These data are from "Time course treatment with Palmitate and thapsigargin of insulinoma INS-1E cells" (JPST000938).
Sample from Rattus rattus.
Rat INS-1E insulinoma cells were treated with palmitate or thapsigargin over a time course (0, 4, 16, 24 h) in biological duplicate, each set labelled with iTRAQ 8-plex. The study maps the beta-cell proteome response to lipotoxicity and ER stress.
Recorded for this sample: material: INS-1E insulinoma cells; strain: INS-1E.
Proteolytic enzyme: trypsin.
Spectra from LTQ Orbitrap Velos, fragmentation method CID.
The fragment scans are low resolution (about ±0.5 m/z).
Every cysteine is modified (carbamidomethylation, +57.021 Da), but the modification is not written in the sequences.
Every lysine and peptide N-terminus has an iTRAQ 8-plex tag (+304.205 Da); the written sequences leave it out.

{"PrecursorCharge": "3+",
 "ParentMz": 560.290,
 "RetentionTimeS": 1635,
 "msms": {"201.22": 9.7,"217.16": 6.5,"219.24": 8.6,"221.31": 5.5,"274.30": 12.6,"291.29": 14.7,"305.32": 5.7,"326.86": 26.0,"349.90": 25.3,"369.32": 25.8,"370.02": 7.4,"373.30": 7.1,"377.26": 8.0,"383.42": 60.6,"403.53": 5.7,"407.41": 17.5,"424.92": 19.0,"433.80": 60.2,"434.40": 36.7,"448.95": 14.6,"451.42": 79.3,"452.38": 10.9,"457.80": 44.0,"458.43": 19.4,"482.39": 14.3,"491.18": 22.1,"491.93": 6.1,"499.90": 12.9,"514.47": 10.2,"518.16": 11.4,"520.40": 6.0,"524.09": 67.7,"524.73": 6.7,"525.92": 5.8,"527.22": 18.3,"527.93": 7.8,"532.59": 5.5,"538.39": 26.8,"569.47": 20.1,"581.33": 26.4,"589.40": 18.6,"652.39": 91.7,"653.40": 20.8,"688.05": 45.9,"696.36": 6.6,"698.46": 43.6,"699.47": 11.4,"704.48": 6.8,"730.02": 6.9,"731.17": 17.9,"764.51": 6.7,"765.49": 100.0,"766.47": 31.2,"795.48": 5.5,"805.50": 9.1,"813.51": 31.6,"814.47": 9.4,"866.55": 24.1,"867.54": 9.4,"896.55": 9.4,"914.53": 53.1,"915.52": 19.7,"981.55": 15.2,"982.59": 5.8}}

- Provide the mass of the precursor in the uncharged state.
  1677.848 Da; that is (m/z − 1.00728) times 3.

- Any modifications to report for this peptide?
  Yes, the peptide carries oxidation on M2.

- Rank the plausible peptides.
  EM[Oxidation]AITDCSK - 0.99

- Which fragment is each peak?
  451.42 y1, 538.39 y2, 698.46 y3, 349.90 y3++, 813.51 y4, 407.41 y4++, 914.53 y5, 457.80 y5++, 514.47 y6++, 581.33 b2, 652.39 b3, 765.49 b4, 383.42 b4++, 866.55 b5, 433.80 b5++, 981.55 b6, 491.18 b6++, 520.40 y2-H2O, 795.48 y4-H2O, 896.55 y5-H2O, 448.95 y5-H2O++, 424.92 b5-H2O++, 482.39 b6-H2O++, 452.38 y1 isotope, 653.40 b3 isotope, 699.47 y3 isotope, 766.47 b4 isotope, 814.47 y4 isotope, 867.54 b5 isotope, 915.52 y5 isotope, 982.59 b6 isotope

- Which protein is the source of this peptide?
  Tetratricopeptide repeat domain 1 (Ttc1, A0ABK0LFF9, Rattus norvegicus), residues 172 to 180.